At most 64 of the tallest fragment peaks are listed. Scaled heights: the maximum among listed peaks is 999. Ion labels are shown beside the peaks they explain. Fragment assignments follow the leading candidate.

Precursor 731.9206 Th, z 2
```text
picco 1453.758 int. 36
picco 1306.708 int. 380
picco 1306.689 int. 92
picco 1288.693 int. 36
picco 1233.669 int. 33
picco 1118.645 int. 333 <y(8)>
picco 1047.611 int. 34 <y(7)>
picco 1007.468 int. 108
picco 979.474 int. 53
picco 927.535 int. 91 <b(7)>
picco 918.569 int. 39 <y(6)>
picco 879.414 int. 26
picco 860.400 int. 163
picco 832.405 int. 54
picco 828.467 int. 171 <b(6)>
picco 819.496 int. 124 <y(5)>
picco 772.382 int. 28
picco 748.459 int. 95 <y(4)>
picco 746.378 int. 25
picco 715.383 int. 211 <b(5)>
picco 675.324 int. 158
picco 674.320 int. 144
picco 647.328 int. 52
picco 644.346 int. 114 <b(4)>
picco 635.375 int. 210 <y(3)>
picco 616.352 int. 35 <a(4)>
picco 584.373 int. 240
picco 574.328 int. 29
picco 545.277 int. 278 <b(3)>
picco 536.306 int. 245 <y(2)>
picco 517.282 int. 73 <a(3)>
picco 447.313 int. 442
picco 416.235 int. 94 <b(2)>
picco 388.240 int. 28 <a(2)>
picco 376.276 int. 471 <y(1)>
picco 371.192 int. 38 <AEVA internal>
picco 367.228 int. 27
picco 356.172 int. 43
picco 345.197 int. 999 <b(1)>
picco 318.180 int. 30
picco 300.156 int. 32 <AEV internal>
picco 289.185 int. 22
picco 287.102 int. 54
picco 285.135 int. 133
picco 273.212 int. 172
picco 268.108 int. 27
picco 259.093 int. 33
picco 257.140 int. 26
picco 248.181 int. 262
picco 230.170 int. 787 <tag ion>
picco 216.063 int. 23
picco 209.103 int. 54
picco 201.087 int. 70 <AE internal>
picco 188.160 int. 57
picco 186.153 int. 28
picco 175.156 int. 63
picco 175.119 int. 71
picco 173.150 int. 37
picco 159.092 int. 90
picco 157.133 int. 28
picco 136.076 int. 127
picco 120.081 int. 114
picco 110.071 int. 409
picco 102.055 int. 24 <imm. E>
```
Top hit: [TMT6plex]-N[Deamidated]AEVAIVC[Carbamidomethyl]K[TMT6plex]
How sure: confident, 99%
Also possible: n/a
PTMs: a TMT 6/10/11-plex tag on the N-terminus, deamidation on N1, carbamidomethylation on C8 and a TMT 6/10/11-plex tag on K9 | Chemical formula: C58[13C]8H113N13[15N]2O19S | Monoisotopic mass: 1461.8267 Da | Error: -0.0 ppm | Bonds covered: 8 of 8 | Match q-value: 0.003 | Protein match: Potassium-transporting ATPase subunit beta (ATP4B, P51164) | Taxon: Homo sapiens | Order taken from the database: none

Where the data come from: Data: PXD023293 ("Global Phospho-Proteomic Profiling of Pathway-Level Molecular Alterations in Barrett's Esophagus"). The sample derives from Homo sapiens. Proteins were cut into peptides with trypsin. MS instrument: Q Exactive HF-X. Charge deconvolution was applied to those fragments whose charge was readable.